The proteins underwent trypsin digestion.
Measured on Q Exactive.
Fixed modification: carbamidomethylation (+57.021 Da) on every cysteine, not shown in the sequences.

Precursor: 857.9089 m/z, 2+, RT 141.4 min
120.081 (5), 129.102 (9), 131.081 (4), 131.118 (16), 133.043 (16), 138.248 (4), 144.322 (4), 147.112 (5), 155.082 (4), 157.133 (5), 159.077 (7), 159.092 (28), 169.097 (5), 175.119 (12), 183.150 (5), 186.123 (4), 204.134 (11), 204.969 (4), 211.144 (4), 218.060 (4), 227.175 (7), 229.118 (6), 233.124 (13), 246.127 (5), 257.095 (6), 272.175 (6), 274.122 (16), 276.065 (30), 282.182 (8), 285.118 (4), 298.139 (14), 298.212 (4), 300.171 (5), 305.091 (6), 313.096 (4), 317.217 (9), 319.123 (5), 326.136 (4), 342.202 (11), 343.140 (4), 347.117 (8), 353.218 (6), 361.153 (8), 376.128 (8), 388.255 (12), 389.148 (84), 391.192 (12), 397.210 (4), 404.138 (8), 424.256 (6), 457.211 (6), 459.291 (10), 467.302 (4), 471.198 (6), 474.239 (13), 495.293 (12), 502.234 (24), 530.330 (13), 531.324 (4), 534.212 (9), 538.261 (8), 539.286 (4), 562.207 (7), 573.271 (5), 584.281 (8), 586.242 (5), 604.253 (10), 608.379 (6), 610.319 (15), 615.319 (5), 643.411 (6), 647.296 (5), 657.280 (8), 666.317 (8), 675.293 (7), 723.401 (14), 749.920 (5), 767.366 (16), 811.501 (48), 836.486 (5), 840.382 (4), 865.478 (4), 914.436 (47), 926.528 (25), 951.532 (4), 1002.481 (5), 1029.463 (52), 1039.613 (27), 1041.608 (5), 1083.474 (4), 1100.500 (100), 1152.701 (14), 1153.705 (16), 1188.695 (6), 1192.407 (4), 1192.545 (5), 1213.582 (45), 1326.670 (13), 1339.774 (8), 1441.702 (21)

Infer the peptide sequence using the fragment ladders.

A precursor at m/z 857.9089 with charge 2+ means a neutral mass of 1713.803 Da.

Reading from the C-terminal end, the y series starts at water plus a proton (19.018):
y1 175.119: +156.101 = R
y3 391.192: +216.073 = a gap consistent with D + T, or E + S
y4 538.261: +147.069 = F
y5 666.317: +128.056 = Q
y6 767.366: +101.049 = T
y7 914.436: +147.070 = F
y8 1029.463: +115.027 = D
y9 1100.500: +71.037 = A
y10 1213.582: +113.082 = L/I
y11 1326.670: +113.088 = L/I
y12 1441.702: +115.032 = D
Step from the last y ion to MH+: 273.11 = a gap consistent with C(+57.02) + L/I, or S + W

b-ion series, N-terminus onward, starting at 1.007 (a proton):
b2 274.122: +273.115 = a gap consistent with C(+57.02) + L/I, or S + W
b3 389.148: +115.026 = D
b4 502.234: +113.086 = L/I
b5 615.319: +113.085 = L/I

These singly charged ions give only part of the sequence: [gap 273.115]DLLADFTQF[gap 216.073]R. L stands for leucine or isoleucine, which have the same mass.

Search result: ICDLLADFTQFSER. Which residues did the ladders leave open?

- IC(+57.02): calculated 273.115, observed 273.115
- SE: calculated 216.075, observed 216.073
Peptide mass: 1713.803 Da (calculated).

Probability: 99%
Peak assignments: 120.081 [immonium F] | 133.043 [immonium C(cam)] | 175.119 [y1] | 227.175 [int(LL)] | 229.118 [int(DL)] | 246.127 [a2] | 274.122 [b2] | 276.065 [int(CD)] | 298.212 [int(LLA)] | 342.202 [int(DLL)] | 361.153 [a3] | 389.148 [b3] | 391.192 [y3] | 474.239 [a4] | 502.234 [b4] | 538.261 [y4] | 615.319 [b5] | 666.317 [y5] | 767.366 [y6] | 914.436 [y7] | 1029.463 [y8] | 1083.474 [y9-NH3] | 1100.500 [y9] | 1213.582 [y10] | 1326.670 [y11] | 1441.702 [y12]
Probably co-isolated: ASGCWLLDPALAAALGK, charge 2, m/z 857.45; its peaks: 147.112 [y1] | 159.077 [b2] | 204.134 [y2] | 317.217 [y3] | 376.128 [b4] | 388.255 [y4] | 459.291 [y5] | 530.330 [y6] | 562.207 [b5] | 643.411 [y7] | 675.293 [b6] | 811.501 [y9] | 926.528 [y10] | 1039.613 [y11] | 1152.701 [y12]